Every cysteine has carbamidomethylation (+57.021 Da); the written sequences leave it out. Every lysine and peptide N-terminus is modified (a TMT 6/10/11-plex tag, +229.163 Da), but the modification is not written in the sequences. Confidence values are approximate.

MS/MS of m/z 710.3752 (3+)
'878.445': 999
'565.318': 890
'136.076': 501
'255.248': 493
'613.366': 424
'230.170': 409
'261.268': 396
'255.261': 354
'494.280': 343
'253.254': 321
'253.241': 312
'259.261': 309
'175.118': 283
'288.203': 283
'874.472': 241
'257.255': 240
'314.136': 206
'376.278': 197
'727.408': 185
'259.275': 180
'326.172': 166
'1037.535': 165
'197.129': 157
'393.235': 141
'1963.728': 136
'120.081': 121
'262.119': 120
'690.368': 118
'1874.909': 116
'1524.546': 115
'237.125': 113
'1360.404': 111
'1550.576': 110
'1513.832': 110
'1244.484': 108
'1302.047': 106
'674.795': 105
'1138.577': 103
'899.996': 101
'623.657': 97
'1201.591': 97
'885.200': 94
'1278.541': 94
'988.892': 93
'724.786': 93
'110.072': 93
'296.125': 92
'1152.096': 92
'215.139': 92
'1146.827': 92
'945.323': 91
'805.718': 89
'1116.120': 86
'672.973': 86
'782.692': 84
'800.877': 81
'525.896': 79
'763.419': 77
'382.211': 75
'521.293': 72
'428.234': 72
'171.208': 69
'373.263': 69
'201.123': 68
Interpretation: YTAPTDITYFNPVELR
Assignment confidence: 99%
Modifications: only the fixed ones; Chemical formula: C96[13C]4H150N21[15N]O29; Mass error: -0.3 ppm; Share of listed intensity explained: 47%; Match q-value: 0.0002; Source protein: Transmembrane protein 53 (MGAL_10B044550, A0A8B6BQS6); Position in protein: 76-91; Protein's organism: Mytilus galloprovincialis
What each peak is:
'878.445': 999 "b6"
'565.318': 890 "b3"
'136.076': 501 "Imm-Y"
'255.248': 493 "?"
'613.366': 424 "y5"
'230.170': 409 "whole tag"
'261.268': 396 "?"
'255.261': 354 "?"
'494.280': 343 "b2"
'253.254': 321 "?"
'253.241': 312 "?"
'259.261': 309 "?"
'175.118': 283 "y1"
'288.203': 283 "y2"
'874.472': 241 "y7"
'257.255': 240 "?"
'314.136': 206 "internal-PTD"
'376.278': 197 "?"
'727.408': 185 "y6"
'259.275': 180 "?"
'326.172': 166 "internal-PVE"
'1037.535': 165 "y8"
'197.129': 157 "?"
'393.235': 141 "b1"
'1963.728': 136 "?"
'120.081': 121 "Imm-F"
'262.119': 120 "?"
'690.368': 118 "?"
'1874.909': 116 "?"
'1524.546': 115 "?"
'237.125': 113 "?"
'1360.404': 111 "?"
'1550.576': 110 "?"
'1513.832': 110 "?"
'1244.484': 108 "?"
'1302.047': 106 "?"
'674.795': 105 "?"
'1138.577': 103 "y9"
'899.996': 101 "?"
'623.657': 97 "?"
'1201.591': 97 "?"
'885.200': 94 "?"
'1278.541': 94 "?"
'988.892': 93 "?"
'724.786': 93 "?"
'110.072': 93 "?"
'296.125': 92 "internal-PTD-H2O"
'1152.096': 92 "?"
'215.139': 92 "?"
'1146.827': 92 "?"
'945.323': 91 "?"
'805.718': 89 "?"
'1116.120': 86 "?"
'672.973': 86 "?"
'782.692': 84 "?"
'800.877': 81 "?"
'525.896': 79 "?"
'763.419': 77 "b5"
'382.211': 75 "?"
'521.293': 72 "?"
'428.234': 72 "?"
'171.208': 69 "?"
'373.263': 69 "?"
'201.123': 68 "?"

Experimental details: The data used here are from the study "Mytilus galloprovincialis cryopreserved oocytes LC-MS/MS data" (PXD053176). The sample under study is from Mytilus galloprovincialis. The study tests how two cryoprotectants, dimethyl sulfoxide and ethylene glycol, affect Mediterranean mussel oocytes, either alone with flash freezing or followed by monitored slow freezing, against seawater controls. Oocytes from four females were split into five treatments. The 20 samples were TMT-labelled and pooled, so each run holds a mix of conditions. The protease used was trypsin. The instrument was LTQ Orbitrap Elite.